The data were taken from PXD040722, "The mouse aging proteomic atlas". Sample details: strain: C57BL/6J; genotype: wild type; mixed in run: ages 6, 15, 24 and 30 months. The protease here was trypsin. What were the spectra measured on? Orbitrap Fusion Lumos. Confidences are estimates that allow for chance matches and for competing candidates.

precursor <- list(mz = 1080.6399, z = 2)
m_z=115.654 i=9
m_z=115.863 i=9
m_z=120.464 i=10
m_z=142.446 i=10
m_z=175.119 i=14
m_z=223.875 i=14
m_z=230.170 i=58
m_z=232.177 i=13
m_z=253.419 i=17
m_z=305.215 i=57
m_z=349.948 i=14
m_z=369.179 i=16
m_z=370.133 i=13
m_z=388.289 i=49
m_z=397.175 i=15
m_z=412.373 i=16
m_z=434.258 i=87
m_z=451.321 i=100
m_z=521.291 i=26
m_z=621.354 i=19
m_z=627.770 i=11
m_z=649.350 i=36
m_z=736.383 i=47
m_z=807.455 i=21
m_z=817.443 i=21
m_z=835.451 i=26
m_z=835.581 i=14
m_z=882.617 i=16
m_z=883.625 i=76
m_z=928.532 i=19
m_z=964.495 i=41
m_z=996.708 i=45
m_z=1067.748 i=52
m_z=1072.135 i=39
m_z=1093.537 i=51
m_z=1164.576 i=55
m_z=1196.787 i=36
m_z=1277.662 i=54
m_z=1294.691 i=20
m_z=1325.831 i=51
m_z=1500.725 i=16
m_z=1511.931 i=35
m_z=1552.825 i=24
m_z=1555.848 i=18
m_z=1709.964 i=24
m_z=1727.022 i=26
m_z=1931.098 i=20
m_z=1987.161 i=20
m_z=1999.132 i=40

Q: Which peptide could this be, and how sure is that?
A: (+304.21)-ESQSVEEALK(+304.21)K(+304.21)
How sure: confident, 99%

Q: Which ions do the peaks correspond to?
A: y1 451.321 | b1 434.258 | y2 883.625 | cleaved tag 305.215 | b8 1164.576 | b9 1277.662 | y4 1067.748 | y6 1325.831 | b7 1093.537 | b4 736.383 | y3 996.708 | b6 964.495 | precursor-NH3 2+ 1072.135 | y5 1196.787 | b3 649.350 | y8 1511.931 | b5 835.451 | y10 1727.022 | b2 521.291 | b10 1709.964 | b5-H2O 817.443 | a5 807.455 | a3 621.354

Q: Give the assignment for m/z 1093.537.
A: The peak at m/z 1093.537 belongs to b7, i.e. the first 7 residues (ESQSVEE), charge 1+.

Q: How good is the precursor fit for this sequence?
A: Calculated m/z: 1080.6382; error: +1.5 ppm.

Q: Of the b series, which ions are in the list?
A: b1, b2, b3, b4, b5, b6, b7, b8, b9 and b10.